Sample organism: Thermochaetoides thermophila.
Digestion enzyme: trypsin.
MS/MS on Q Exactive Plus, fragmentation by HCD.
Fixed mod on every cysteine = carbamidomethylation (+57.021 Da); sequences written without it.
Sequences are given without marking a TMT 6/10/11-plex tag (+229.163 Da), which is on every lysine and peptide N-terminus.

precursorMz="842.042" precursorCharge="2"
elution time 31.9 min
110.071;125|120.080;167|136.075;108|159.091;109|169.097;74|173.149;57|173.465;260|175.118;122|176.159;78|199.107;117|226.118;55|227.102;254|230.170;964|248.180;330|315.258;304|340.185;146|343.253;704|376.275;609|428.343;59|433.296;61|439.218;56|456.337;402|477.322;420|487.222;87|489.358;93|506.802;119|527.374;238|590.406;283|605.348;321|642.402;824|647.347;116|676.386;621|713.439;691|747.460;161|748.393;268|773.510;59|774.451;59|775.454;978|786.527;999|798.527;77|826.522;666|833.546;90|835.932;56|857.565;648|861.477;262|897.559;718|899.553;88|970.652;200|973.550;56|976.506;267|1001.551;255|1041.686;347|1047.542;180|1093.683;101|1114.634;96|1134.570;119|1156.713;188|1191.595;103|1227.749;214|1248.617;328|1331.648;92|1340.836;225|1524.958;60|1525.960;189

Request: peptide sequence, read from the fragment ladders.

Precursor: m/z 842.042; charge: 2+; neutral mass: 1682.069 Da.

y ions in order from the C-terminus, measured from water plus a proton (19.018):
y1 376.275: +357.257 = K(+229.16)
y2 477.322: +101.047 = T
y3 590.406: +113.084 = L/I
y5 786.527: +196.121 = a gap that may be P + V (this step gives no order)
y6 857.565: +71.038 = A
y7 970.652: +113.087 = L/I
y8 1041.686: +71.034 = A
y9 1156.713: +115.027 = D
y10 1227.749: +71.036 = A
y11 1340.836: +113.087 = L/I
Subtract the last y ion from the whole peptide (MH+): 342.24 = L/I with the terminal +229.16

b ladder from the N-terminus, baseline proton = 1.007:
b1 343.253: +342.246 = L/I with the terminal +229.16
b2 456.337: +113.084 = L/I
b3 527.374: +71.037 = A
b4 642.402: +115.028 = D
b5 713.439: +71.037 = A
b6 826.522: +113.083 = L/I
b7 897.559: +71.037 = A
b9 1093.683: +196.124 = a gap that may be P + V (this step gives no order)
Difference between MH+ less water and the last b ion: 571.38 = a gap, left open

Partial sequence: LLADALA[196.124]LTK. I and L are not distinguished.

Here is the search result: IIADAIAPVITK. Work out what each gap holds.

196.124: PV, 196.121 by calculation
Calculated mass 1682.075 Da; observed 1682.069 Da.

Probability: 99%
Ion assignments: 376.275 -> y(1), 477.322 -> y(2), 590.406 -> y(3), 786.527 -> y(5), 857.565 -> y(6), 970.652 -> y(7), 1041.686 -> y(8), 1156.713 -> y(9), 1227.749 -> y(10), 1340.836 -> y(11), 343.253 -> b(1), 456.337 -> b(2), 527.374 -> b(3), 642.402 -> b(4), 713.439 -> b(5), 826.522 -> b(6), 897.559 -> b(7), 1093.683 -> b(9), 315.258 -> a(1), 428.343 -> a(2), 798.527 -> a(6), 169.097 -> internal AP, 230.170 -> intact tag